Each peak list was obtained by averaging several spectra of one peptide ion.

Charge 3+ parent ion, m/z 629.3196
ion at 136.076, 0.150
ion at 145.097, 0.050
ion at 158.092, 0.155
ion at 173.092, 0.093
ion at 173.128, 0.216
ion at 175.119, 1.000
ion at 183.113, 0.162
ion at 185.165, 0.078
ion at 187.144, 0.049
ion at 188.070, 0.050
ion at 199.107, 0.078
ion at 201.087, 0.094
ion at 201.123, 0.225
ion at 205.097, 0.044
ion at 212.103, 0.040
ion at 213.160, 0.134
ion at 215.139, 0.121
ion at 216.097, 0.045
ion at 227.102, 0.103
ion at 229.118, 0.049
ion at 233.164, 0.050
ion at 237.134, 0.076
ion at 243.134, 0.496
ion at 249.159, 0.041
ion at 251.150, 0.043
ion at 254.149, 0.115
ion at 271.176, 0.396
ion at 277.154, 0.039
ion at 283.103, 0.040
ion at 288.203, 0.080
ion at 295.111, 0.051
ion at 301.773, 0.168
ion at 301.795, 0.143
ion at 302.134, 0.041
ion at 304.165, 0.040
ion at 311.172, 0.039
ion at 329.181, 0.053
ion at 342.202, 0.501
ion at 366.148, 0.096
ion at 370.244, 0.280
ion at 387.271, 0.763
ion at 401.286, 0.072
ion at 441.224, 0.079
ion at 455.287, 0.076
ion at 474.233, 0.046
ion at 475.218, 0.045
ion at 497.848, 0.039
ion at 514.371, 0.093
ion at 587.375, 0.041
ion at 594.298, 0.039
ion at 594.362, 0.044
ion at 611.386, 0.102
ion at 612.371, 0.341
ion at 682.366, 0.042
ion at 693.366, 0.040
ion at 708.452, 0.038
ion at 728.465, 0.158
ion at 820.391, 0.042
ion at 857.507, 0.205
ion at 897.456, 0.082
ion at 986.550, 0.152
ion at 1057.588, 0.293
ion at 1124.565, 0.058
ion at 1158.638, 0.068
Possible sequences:
* QTVYIASPESQQIHVW | 90%
Mods: none | Formula: C86H128N22O26 | Theoretical neutral mass: 1884.9370 Da | Cleavages seen: 6 of 15 | Organism: Escherichia coli | Stretches of unproven order: Q1-V3, Y4-E9, S10-Q11, Q12-I13
Ions assigned: 136.076 immonium Y, 897.456 y7, 441.224 y3, 329.181 b3, 474.233 b4-H2O, 475.218 b4-NH3, 205.097 y1, 682.366 y5, 304.165 y2, 212.103 b2-H2O, 311.172 b3-H2O

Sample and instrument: This sample is of Escherichia coli origin. How were the ions fragmented? By HCD.